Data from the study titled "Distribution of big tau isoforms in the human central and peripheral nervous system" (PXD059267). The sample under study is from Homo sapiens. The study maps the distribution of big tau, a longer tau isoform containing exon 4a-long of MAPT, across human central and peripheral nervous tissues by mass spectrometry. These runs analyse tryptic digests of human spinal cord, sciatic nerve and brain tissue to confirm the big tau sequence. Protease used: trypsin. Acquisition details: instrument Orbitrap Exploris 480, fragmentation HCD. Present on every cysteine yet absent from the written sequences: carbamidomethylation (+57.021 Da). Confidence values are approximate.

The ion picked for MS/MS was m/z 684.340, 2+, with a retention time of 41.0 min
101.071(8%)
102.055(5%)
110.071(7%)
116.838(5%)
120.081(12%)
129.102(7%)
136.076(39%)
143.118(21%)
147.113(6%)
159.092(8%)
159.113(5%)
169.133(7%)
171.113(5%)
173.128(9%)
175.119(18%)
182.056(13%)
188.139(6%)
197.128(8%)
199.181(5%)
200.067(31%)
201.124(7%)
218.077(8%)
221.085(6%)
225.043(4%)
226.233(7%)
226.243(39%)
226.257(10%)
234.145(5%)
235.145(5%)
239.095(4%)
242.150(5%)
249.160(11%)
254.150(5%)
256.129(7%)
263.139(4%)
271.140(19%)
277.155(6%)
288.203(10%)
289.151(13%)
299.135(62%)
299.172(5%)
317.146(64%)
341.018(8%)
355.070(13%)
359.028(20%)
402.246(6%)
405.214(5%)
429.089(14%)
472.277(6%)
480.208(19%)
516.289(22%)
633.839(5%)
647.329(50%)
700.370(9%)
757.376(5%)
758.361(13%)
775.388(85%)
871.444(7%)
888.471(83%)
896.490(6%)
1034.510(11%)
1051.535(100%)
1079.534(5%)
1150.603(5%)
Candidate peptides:
1. (carb)-SSVYLQMNNLR - high, 90%
Chemical formula: C57H94N18O19S; Calculated mass: 1366.6663 Da; Residues the ladder does not order: S1-S2
Ions assigned: y1 +R = 175.119, y2 +L = 288.203, y3 +N = 402.246, y4 +N = 516.289, y5 +M = 647.329, y6 +Q = 775.388, y7 +L = 888.471, y8 +Y = 1051.535, y9 +V = 1150.603, b2 +(carb)-SS = 218.077, b3 +V = 317.146, b4 +Y = 480.208, y6-17 = 758.361, y7-17 = 871.444, y8-17 = 1034.510, b2-18 = 200.067, b3-18 = 299.135, a3 = 289.151, int. VY-28 = 235.145, int. LQ = 242.150, int. YL-28 = 249.160, int. VY = 263.139, int. YL = 277.155, int. YLQ = 405.214, immonium Q = 101.071, immonium Y = 136.076